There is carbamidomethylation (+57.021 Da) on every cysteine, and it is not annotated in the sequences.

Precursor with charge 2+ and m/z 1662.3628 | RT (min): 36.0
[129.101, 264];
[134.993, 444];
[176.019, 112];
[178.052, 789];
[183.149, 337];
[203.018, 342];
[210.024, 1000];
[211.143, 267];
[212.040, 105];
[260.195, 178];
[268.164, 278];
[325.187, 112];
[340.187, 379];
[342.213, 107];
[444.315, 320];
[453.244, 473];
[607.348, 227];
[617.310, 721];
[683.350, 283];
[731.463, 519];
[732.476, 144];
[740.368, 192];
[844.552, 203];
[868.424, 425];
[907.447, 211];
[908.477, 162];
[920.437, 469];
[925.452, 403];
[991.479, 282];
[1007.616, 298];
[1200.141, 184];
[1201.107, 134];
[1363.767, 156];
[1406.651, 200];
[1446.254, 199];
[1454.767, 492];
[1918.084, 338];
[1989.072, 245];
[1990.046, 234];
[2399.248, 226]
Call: LGGGMPGLGQGPPTDAPAVDTAEQVYISSLALLK 0.90
PTMs: none
Formula: C147H239N37O48S
Theoretical neutral mass: 3322.7119 Da
Mass error: -0.3 ppm
Matched intensity: 50%
Cleavages seen: 13 of 33
Precursor neutral mass: 3322.711 Da
Peak identities: 260.195: y2; 444.315: y4; 731.463: y7; 844.552: y8; 1007.616: y9; 1363.767: y12; 1918.084: y18; 1989.072: y19; 2399.248: y23; 1200.141: y23(2+); 1454.767: y29(2+); 683.350: b8; 740.368: b9; 868.424: b10; 925.452: b11; 1406.651: b16; 129.101: y1-H2O; 1446.254: y29-NH3(2+); 907.447: b11-H2O; 268.164: PGL internal; 325.187: PGLG internal; 453.244: PGLGQ internal

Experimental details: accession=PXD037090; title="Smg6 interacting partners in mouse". The material is from Mus musculus. Sample conditions: material: testis lysate; treatment: immunoprecipitation with anti-SMG6. Digestion protease: trypsin. Tandem mass spectra were obtained on LTQ Orbitrap Elite by means of HCD fragmentation.